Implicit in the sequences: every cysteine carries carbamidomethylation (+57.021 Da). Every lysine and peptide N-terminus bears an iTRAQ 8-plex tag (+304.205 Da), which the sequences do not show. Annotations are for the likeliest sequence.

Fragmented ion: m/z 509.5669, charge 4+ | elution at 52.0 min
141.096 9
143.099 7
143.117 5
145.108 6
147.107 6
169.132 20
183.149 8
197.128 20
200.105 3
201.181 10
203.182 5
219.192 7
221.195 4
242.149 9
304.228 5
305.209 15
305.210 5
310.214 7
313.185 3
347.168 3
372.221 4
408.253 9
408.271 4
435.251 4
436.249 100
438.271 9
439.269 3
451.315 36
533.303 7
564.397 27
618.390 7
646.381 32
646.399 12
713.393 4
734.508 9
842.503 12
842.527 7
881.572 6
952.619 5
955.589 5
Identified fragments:
* 436.249 = b1
* 451.315 = y1
* 646.381 = b3
* 564.397 = y2
* 197.128 = internal PV
* 169.132 = internal PV-CO
* 842.503 = b5
* 408.253 = a1
* 438.271 = internal PVIQ
* 734.508 = y4
* 242.149 = internal IQ
* 618.390 = a3
* 533.303 = b2
* 881.572 = y5
* 955.589 = b6
* 305.210 = whole tag
* 952.619 = y6
* 313.185 = internal IQA
* 347.168 = internal QAF
Best hit: MPIPVIQAFGILK
Confidence in the match: confident
Modified residues: only the fixed ones
Formula: C83[13C]14H163N21[15N]2O21S
Calculated monoisotopic mass: 2034.2525 Da
Matched intensity: 71%
Bonds covered: 10 of 12
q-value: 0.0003
Protein: Fumarate hydratase, mitochondrial (Fh, P97807)
Position in protein: 85-97
Taxon: Mus musculus
Measured neutral mass: 2034.238 Da
Order not shown by the fragments: P4-V5, G10-I11

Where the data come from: The biological source of the sample is Mus musculus. Sample details: material: cultured fibroblast cells; time: 24 h treatment; medium: DMEM with 10% fetal bovine serum; mixed in run: normal NIH-3T3 and Ras-transformed NIH-3T3 cells treated with vehicle (DMSO), geldanamycin, PU-H71 or pochoxime A. Enzyme used for proteolysis: trypsin. The instrument was TripleTOF 5600.